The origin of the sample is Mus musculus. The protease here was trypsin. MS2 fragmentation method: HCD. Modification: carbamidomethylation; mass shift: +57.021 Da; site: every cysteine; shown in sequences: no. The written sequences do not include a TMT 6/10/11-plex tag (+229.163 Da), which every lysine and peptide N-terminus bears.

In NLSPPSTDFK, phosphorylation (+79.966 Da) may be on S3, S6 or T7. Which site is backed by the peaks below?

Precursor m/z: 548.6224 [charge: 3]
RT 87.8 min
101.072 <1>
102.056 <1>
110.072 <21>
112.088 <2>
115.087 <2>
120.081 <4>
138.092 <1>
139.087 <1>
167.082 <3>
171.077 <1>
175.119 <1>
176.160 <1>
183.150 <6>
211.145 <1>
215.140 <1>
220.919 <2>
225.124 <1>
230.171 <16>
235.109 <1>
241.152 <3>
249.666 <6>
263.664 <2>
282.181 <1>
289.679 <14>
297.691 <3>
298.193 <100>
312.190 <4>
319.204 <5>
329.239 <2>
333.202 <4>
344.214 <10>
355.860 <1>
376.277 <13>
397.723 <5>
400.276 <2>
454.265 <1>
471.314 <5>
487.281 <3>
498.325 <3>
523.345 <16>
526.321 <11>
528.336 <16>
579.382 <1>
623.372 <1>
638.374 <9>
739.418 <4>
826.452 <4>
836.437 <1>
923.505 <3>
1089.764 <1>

The modification must be on S3, not on S6, to fit y5 at 826.452 and y6 at 923.505. Take y4 at 739.418, y5 at 826.452 and y6 at 923.505: this evidence fits S3 and not T7. Site: S3. Peptide: NLS[+79.9663]PPSTDFK.

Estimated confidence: 0.99
Fragment matches:
m/z 120.081: imm(F)
m/z 230.171: cleaved tag
m/z 344.214: b1
m/z 376.277: y1
m/z 523.345: y2
m/z 526.321: b3-H3PO4
m/z 623.372: b4-H3PO4
m/z 638.374: y3
m/z 739.418: y4
m/z 826.452: y5
m/z 923.505: y6